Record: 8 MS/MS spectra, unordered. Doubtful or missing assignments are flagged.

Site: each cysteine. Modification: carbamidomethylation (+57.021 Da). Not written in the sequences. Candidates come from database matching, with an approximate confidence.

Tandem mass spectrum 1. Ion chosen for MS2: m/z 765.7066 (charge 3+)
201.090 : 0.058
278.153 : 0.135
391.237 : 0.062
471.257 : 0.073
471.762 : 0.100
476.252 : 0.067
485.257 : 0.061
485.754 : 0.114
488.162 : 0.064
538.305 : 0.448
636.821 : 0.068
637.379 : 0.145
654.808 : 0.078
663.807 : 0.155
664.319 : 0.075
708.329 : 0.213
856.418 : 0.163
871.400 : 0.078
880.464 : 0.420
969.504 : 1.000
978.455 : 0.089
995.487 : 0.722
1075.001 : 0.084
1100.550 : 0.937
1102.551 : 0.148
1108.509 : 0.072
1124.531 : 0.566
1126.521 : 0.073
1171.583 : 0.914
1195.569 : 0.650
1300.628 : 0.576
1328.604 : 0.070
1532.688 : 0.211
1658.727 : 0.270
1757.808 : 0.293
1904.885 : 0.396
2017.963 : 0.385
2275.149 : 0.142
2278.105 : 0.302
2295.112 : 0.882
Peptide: FVHEK[+86.0368]EIMAEDDQVFLMK
Confidence in the match: more likely than not, 80%
Explained peaks:
278.153  y2
391.237  y3
476.252  b7-H2O^2+
485.257  b7^2+
488.162  internal EDDQ
538.305  y4
637.379  y5
654.808  y11-H2O^2+
663.807  y11^2+
708.329  b11^2+
856.418  b6
880.464  y7
969.504  b7
978.455  y8-NH3
995.487  y8
1075.001  b17^2+
1100.550  b8
1124.531  y9
1171.583  b9
1195.569  y10
1300.628  b10
1658.727  b13
1757.808  b14
1904.885  b15
2017.963  b16
2295.112  p

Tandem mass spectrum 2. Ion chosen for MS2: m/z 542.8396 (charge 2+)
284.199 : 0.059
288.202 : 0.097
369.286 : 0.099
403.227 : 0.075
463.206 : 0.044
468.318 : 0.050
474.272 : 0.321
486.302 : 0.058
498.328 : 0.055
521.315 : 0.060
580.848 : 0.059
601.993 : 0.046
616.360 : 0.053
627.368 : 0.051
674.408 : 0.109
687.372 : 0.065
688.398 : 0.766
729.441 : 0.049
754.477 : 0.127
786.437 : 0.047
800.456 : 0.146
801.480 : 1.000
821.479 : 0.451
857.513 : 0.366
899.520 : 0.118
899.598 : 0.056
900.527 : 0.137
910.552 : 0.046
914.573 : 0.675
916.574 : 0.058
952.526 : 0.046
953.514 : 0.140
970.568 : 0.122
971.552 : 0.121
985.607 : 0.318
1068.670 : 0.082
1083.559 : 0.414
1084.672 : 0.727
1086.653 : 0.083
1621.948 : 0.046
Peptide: GLLAIK[+86.0368]EVR
Confidence in the match: more likely than not, 80%
Not ruled out: GLLIAK[+86.0368]EVR (less likely, 10%)
The order of two neighbouring residues is in doubt.
Explained peaks, assuming the first:
284.199  b3
403.227  y3
468.318  b5
801.480  y6
910.552  b8
914.573  y7
1084.672  p

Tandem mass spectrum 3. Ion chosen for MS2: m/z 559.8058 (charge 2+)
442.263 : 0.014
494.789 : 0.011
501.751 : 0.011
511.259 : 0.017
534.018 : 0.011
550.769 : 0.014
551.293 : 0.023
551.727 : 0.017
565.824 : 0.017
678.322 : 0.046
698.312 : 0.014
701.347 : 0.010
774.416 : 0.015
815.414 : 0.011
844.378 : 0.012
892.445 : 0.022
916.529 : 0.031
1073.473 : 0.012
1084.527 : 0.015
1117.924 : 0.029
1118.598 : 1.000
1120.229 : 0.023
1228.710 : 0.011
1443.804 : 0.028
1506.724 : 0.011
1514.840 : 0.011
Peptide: MAHKFITGK[+86.0368]
Confidence in the match: less likely, 25%
Not ruled out: MAHK[+86.0368]FITGK (less likely, 15%)
The fragments leave the site open.
Explained peaks, assuming the first:
551.293  p-NH3^2+
916.529  y7
1118.598  p

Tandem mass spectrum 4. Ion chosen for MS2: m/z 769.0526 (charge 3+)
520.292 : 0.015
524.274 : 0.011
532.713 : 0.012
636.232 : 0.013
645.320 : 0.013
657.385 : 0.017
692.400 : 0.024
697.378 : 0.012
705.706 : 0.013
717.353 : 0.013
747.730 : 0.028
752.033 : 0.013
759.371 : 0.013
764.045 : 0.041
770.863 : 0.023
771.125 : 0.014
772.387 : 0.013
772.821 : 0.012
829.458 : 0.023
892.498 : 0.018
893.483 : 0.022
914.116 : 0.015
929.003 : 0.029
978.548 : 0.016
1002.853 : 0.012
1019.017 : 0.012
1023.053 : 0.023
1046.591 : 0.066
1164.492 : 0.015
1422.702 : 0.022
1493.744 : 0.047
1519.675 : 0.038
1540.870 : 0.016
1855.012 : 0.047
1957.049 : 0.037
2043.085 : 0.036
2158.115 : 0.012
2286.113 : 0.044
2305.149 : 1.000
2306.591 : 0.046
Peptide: M[+15.9949]DSTANEVEAVK[+86.0368]VHSFPTLK
Confidence in the match: less likely, 35%
Explained peaks:
636.232  b6
692.400  y6
829.458  y7
892.498  y15^2+
1540.870  y13
1855.012  y16
2043.085  y18
2158.115  y19
2305.149  p

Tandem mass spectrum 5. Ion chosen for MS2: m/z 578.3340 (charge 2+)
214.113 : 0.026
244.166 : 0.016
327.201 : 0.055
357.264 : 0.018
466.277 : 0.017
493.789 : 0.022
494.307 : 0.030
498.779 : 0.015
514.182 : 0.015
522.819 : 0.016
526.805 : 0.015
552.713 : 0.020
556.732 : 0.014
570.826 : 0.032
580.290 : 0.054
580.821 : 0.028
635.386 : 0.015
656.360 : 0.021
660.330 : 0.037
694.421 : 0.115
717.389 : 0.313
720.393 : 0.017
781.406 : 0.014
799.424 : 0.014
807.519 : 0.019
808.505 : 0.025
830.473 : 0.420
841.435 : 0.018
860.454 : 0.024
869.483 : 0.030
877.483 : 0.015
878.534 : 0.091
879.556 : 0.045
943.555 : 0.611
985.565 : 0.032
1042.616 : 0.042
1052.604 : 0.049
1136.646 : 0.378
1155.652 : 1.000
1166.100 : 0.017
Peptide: EFALK[+72.0211]HLPK via the M+1 peak
Confidence in the match: about even, 40%
Explained peaks:
244.166  y2
494.307  y4
694.421  y5
807.519  y6
878.534  y7

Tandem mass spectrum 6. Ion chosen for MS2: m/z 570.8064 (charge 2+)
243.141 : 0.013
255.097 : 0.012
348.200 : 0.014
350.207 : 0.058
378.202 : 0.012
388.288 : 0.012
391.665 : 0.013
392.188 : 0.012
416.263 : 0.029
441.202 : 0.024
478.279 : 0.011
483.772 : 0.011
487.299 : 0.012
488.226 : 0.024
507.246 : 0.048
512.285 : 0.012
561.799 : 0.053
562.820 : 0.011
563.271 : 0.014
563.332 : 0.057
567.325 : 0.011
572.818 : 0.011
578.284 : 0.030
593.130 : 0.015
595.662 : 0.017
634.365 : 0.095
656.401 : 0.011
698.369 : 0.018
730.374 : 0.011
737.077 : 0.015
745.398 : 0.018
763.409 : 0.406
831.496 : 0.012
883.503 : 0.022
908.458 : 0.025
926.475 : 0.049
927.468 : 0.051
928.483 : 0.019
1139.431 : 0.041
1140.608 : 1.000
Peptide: K[+86.0368]YEAFLQR
Confidence in the match: highly likely, 90%
Precursor mass error: +0.6 ppm
Protein: Unconventional myosin-Ic (Myo1c, Q9WTI7)
Organism: Mus musculus
Residues whose order the peaks leave open: L6-R8
Explained peaks:
350.207  a2
378.202  b2
416.263  y3
507.246  b3
561.799  p-H2O^2+
563.332  y4
578.284  b4
634.365  y5
745.398  y6-H2O
763.409  y6
908.458  y7-H2O
926.475  y7
1140.608  p

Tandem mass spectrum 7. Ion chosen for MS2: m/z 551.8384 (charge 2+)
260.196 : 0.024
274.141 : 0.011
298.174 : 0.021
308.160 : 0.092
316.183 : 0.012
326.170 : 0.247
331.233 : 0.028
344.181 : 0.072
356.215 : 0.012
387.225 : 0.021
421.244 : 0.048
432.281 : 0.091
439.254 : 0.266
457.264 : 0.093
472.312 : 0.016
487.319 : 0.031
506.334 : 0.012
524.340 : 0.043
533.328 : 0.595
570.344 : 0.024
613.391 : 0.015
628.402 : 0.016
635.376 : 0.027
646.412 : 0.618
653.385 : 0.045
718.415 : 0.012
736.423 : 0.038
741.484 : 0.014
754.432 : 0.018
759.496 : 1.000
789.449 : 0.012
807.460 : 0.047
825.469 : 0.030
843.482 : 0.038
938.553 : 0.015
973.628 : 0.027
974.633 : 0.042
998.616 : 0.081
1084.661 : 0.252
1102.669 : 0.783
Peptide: EK[+86.0368]LITTALK
Confidence in the match: highly likely, 90%
Precursor mass error: -2.1 ppm
Protein: Dehydrogenase/reductase SDR family member 4 (Dhrs4, Q99LB2)
Organism: Mus musculus
Residues whose order the peaks leave open: L8-K9
Explained peaks:
260.196  y2
274.141  internal TTA
316.183  a2
326.170  b2-H2O
331.233  y3
344.181  b2
387.225  internal ITTA
432.281  y4
439.254  b3-H2O
457.264  b3
487.319  y8^2+
533.328  y5
570.344  b4
628.402  y6-H2O
646.412  y6
653.385  b5-H2O
741.484  y7-H2O
754.432  b6-H2O
759.496  y7
825.469  b7-H2O
843.482  b7
938.553  b8-H2O
973.628  y8
1102.669  p

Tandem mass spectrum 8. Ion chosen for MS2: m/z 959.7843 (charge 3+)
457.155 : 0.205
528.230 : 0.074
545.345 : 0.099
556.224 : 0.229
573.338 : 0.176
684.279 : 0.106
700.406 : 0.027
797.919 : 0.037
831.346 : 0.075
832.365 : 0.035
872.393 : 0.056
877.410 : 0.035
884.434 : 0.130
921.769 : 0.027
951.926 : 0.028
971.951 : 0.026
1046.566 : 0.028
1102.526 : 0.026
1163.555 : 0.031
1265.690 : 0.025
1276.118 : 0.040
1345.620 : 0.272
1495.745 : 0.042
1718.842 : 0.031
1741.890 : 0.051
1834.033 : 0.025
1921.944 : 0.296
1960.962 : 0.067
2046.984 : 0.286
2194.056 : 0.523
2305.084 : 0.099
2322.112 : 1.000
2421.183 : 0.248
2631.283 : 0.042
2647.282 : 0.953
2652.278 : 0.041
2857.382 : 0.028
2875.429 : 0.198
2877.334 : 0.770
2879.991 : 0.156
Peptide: DDPEVQFSW[+31.9898]FVDDVEVHTAQTKPR
Confidence in the match: about even, 40%
Explained peaks:
457.155  b4
528.230  a5
556.224  b5
684.279  b6
700.406  y6
797.919  y14^2+
831.346  b7
1265.690  y11
1495.745  y13
1741.890  y15
2046.984  y17
2194.056  y18
2305.084  y19-NH3
2322.112  y19
2421.183  y20
2647.282  y22
2877.334  p

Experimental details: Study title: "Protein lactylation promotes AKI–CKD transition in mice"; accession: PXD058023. The sample was obtained from Mus musculus. The proteins had been digested by trypsin. Mass spectrometer: timsTOF Pro. The peak lists were processed by MaxQuant, which moves fragments of known charge to their 1+ m/z.